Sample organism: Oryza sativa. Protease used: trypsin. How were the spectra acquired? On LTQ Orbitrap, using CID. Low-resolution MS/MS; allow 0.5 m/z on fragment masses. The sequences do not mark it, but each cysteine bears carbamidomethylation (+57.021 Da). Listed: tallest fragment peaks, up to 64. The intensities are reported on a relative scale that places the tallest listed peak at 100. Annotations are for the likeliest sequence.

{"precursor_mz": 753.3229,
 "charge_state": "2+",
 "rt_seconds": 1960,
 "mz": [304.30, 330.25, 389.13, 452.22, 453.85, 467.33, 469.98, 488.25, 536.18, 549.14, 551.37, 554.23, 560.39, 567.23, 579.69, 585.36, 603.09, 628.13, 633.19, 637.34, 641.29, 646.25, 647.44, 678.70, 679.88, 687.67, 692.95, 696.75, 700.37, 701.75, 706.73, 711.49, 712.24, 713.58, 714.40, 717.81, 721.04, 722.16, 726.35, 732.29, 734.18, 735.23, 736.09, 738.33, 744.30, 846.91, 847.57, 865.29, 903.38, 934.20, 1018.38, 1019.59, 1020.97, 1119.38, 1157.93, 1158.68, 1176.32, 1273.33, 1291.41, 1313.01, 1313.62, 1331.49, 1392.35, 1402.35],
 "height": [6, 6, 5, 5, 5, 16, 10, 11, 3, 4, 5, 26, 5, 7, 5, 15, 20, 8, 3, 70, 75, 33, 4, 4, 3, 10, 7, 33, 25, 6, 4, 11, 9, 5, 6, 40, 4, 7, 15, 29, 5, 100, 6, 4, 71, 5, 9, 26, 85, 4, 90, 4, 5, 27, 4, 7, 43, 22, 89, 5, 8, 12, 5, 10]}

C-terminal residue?
Arginine [R].

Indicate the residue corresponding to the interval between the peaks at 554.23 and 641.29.
Gap of 87.06 observed, consistent with residue mass 87.03 for serine (S).

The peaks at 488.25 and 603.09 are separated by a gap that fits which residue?
With a residue mass of 115.03, aspartate (D) matches the gap of 114.84.

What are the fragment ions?
467.33,y3
554.23,y4
641.29,y5
903.38,y7
452.22,y7++
1018.38,y8
1119.38,y9
560.39,y9++
1176.32,y10
1291.41,y11
646.25,y11++
696.75,y12++
330.25,b3
488.25,b5
603.09,b6
865.29,b8
1331.49,b12
536.18,y4-H2O
738.33,y6-H2O
637.34,y11-H2O++
687.67,y12-H2O++
585.36,b6-H2O
732.29,b7-H2O
1313.62,b12-H2O
744.30,prec-H2O++

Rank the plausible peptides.
LTDGTDFDSSYER - 99%

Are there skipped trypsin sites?
Count: 0.

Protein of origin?
peptidylprolyl isomerase (Os09g0501850, A0A0P0XP30), residues 61 to 73.

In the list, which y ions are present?
y3, y4, y5, y7, y8, y9, y10, y11 and y12.